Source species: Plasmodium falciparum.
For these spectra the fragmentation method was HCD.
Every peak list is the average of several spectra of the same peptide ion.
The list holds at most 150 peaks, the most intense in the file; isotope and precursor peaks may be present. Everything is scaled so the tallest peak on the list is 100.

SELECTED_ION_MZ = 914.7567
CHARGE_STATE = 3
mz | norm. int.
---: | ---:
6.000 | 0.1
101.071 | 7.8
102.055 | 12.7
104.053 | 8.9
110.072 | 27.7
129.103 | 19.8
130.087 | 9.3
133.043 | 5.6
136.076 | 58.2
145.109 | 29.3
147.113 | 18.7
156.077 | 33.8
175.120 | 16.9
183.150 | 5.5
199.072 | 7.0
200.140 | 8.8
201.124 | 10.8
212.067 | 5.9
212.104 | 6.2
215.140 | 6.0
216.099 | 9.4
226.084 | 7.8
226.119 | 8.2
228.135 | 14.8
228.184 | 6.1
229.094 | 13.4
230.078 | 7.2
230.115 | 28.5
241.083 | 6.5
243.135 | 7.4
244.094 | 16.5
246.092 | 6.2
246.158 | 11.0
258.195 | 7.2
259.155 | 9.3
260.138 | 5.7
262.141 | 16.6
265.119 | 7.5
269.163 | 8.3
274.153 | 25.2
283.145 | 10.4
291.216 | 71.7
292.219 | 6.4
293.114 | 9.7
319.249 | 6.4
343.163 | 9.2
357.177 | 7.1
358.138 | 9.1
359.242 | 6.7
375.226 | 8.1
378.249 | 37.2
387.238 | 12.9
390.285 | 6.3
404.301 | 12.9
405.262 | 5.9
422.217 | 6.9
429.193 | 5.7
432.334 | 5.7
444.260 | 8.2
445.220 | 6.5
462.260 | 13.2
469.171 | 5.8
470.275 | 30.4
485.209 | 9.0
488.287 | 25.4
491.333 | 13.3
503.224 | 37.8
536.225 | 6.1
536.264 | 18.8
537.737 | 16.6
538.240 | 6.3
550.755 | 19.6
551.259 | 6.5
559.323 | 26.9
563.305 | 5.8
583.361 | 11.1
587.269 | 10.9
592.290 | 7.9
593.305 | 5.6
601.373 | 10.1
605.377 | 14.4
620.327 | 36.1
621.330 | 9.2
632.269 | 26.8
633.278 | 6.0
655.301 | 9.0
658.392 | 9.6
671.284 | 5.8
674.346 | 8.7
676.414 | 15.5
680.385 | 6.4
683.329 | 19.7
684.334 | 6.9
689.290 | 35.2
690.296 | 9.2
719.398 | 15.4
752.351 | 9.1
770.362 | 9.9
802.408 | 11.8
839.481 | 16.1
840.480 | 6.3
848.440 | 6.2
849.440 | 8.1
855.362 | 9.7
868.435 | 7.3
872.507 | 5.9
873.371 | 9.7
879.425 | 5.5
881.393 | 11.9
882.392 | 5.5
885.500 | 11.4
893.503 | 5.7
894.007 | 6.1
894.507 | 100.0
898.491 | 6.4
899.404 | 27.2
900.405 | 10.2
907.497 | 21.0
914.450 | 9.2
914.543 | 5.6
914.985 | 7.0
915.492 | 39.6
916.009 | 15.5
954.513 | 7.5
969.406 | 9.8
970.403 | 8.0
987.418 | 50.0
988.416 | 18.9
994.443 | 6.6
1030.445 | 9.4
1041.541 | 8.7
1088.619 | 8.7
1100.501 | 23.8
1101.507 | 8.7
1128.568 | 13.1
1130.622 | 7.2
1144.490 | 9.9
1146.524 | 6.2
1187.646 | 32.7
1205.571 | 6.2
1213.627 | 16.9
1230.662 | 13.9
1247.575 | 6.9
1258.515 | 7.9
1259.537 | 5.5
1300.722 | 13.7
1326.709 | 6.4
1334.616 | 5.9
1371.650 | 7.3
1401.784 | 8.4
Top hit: [iTRAQ4plex]-NYNFSEMNNINESSDYANLSK[iTRAQ4plex]
Match confidence: 99%
Close rivals: none found
Modifications: an iTRAQ 4-plex tag on the N-terminus and an iTRAQ 4-plex tag on K21
Calculated monoisotopic mass: 2741.2483 Da
Intensity explained: 24%
Backbone bonds with an ion: 17 of 20
Order not fixed by the main ion series: N9-E12
Labelled peaks:
102.06,immonium E
104.05,immonium M
136.08,immonium Y
145.11,intact tag
259.16,b1
291.22,y1
292.22,y1 iso1
357.18,int INE
378.25,y2
422.22,b2
491.33,y3
536.26,b3
605.38,y4
676.41,y5
683.33,b4
684.33,b4 iso1
752.35,b5-H2O
770.36,b5
839.48,y6
840.48,y6 iso1
881.39,b6-H2O
882.39,b6-H2O iso1
899.40,b6
900.41,b6 iso1
954.51,y7
1030.45,b7
1041.54,y8
1128.57,y9
1144.49,b8
1371.65,precursor^2